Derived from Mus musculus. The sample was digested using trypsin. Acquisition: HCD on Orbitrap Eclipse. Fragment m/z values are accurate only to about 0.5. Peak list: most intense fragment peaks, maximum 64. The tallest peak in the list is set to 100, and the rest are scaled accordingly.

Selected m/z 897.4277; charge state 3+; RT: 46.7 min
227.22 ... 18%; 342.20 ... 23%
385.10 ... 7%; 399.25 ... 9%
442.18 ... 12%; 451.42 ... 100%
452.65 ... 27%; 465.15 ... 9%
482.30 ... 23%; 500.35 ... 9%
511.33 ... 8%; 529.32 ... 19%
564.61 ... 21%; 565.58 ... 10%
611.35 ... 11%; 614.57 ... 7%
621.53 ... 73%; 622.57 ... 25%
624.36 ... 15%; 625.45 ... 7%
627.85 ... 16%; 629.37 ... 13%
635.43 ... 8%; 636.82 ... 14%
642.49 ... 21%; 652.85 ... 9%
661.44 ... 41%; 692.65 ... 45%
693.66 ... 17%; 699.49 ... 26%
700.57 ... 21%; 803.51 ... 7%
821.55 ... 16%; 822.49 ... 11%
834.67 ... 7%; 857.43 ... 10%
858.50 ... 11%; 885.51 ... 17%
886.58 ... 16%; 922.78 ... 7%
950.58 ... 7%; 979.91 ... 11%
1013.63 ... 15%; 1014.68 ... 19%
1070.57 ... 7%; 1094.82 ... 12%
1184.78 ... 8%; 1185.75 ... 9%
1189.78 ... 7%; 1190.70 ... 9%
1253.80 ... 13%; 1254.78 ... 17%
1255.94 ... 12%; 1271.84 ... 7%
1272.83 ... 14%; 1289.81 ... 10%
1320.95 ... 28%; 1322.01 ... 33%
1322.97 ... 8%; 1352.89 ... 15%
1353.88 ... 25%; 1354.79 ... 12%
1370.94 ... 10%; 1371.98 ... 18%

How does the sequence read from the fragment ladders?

Precursor record: m/z 897.4277 | charge 3+ | neutral mass 2689.261 Da.

Here is the y series, read from the C-terminus and starting from water plus a proton (19.018):
y1 451.42: +432.40 = K(+304.21)
y2 564.61: +113.19 = L/I
y3 621.53: +56.92 = G
y4 692.65: +71.12 = A
y5 821.55: +128.90 = E
y6 922.78: +101.23 = T
y7 979.91: +57.13 = G
y8 1094.82: +114.91 = D
y10 1320.95: +226.13 = a gap (could be E + P, or L/I + L/I, in either order)
Subtract the last y ion from the whole peptide (MH+): 1369.32 = an unassigned stretch

For the b series, read from the N-terminus and start from a proton (1.007):
b 442.18: +441.17 = an unassigned stretch
b 529.32: +87.14 = S
b 642.49: +113.17 = L/I
b 699.49: +57.00 = G
b 885.51: +186.02 = W
b 1013.63: +128.12 = Q
b 1070.57: +56.94 = G
b 1271.84: +201.27 = a gap (could be N + S, in either order)

From b 1271.84, y 1320.95 and the neutral mass: 98.49 = V

Sequence with mass gaps: [gap 441.17]SLGWQG[gap 201.27]V[gap 226.13]DGTEAGLK[TMTpro]. L stands for leucine or isoleucine, which have the same mass.

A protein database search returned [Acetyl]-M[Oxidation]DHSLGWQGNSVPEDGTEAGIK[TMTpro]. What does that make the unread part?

441.17: [Acetyl]-M[Oxidation]DH, 441.132 by calculation
201.27: NS, 201.075 by calculation
226.13: PE, 226.095 by calculation
Total: 2689.261 Da calculated, 2689.261 Da from the precursor.

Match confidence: 0.99
Interpreted peaks: 442.18 [b3], 451.42 [y1], 511.33 [b4-H2O], 529.32 [b4], 564.61 [y2], 565.58 [y2 isotope], 621.53 [y3], 622.57 [y3 isotope], 624.36 [b5-H2O], 625.45 [b5-H2O isotope], 642.49 [b5], 692.65 [y4], 693.66 [y4 isotope], 699.49 [b6], 803.51 [y5-H2O], 821.55 [y5], 834.67 [y21 3+], 885.51 [b7], 922.78 [y6], 979.91 [y7], 1013.63 [b8], 1070.57 [b9], 1094.82 [y8], 1271.84 [b11], 1320.95 [y10]